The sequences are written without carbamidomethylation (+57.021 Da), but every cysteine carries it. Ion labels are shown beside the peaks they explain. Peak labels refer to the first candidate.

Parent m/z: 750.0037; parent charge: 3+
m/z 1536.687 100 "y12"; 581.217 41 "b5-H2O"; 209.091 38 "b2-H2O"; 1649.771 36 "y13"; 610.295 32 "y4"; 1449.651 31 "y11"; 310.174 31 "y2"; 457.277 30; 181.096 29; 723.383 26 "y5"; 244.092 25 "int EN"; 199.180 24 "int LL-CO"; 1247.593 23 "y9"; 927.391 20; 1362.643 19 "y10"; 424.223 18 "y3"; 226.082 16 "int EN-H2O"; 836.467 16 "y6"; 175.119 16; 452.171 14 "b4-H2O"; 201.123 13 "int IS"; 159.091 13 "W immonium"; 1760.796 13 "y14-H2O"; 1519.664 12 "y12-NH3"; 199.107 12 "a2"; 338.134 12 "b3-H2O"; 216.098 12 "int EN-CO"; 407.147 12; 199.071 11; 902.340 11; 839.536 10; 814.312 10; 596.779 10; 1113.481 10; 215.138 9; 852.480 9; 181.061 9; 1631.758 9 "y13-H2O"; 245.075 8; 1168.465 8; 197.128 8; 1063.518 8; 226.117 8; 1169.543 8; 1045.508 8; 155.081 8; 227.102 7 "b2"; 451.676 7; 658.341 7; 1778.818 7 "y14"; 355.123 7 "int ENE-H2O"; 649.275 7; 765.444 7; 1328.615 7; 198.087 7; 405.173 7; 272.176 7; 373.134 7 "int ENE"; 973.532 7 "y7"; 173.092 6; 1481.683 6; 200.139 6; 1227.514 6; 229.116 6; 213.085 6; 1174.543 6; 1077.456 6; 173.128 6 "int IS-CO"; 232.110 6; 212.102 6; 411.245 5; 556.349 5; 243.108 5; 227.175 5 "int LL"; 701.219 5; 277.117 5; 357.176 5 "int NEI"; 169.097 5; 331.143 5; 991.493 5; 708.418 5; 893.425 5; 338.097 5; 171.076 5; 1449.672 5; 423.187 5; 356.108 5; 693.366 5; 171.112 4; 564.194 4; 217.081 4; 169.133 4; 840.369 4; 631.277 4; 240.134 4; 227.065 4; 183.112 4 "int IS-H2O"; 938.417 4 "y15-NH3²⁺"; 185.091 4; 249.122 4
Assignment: EPENEISSDCNHLLWNYK, probability 99%
PTMs: only the fixed ones; Molecular formula: C97H142N26O34S; Precursor error: -0.4 ppm; Bonds covered: 13 of 17; From protein: Golgi apparatus protein 1 (Glg1, Q61543); Location: 142-159; Protein's organism: Mus musculus; Measured neutral mass: 2246.989 Da; Residues whose order the peaks leave open: E1-P2, E3-N4, C10-N11, Y17-K18

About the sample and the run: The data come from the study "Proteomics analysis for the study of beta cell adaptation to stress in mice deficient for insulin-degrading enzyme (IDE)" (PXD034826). Species of origin: Mus musculus. Islets (~100 per mouse) lysed in RIPA, ethanol-precipitated, reduced/alkylated (TCEP/CAA), trypsin digested; nanoLC on 50 cm C18 column, 180 min gradient, Q Exactive Plus, top-10 data-dependent HCD, triplicate injections. Sample details: strain: NOD; material: pancreatic islets. Proteolysis: trypsin. Note that fragments of known charge are reported as if singly charged.